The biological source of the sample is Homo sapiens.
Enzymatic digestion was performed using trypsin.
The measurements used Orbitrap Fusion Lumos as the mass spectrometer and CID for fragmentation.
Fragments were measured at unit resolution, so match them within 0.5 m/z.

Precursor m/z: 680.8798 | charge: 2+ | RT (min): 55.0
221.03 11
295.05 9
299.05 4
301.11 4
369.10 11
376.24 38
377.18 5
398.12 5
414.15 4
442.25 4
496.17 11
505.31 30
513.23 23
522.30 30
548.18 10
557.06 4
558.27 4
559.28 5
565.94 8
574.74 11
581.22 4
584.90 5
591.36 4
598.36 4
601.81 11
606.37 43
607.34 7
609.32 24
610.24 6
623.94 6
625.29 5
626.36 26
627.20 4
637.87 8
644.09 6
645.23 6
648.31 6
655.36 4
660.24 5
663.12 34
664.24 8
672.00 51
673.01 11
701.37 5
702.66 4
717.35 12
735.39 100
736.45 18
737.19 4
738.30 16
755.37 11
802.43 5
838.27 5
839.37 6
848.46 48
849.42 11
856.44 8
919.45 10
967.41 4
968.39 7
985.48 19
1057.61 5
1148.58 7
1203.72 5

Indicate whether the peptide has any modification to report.
Yes, as follows: a TMT 6/10/11-plex tag on K10.

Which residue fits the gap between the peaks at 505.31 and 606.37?
The spacing comes out at 101.06. That corresponds to threonine (T), residue mass 101.05.

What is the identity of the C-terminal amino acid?
K (lysine).

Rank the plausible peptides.
VLDNAIETEK(tmt) 99%

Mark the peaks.
376.24 y1, 377.18 y1 13C, 414.15 a4, 442.25 b4, 496.17 b5-NH3, 505.31 y2, 513.23 b5, 574.74 y8++, 598.36 a6, 606.37 y3, 607.34 y3 13C, 609.32 b6-NH3, 610.24 b6-NH3 13C, 626.36 b6, 627.20 b6 13C, 672.00 prec-H2O++, 717.35 y4-H2O, 735.39 y4, 736.45 y4 13C, 738.30 b7-NH3, 755.37 b7, 839.37 b8-NH3, 848.46 y5, 849.42 y5 13C, 856.44 b8, 919.45 y6, 967.41 b9-H2O, 968.39 b9-NH3, 985.48 b9, 1148.58 y8

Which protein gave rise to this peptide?
Spectrin beta chain, non-erythrocytic 1 (SPTBN1, Q01082), residues 293 to 302.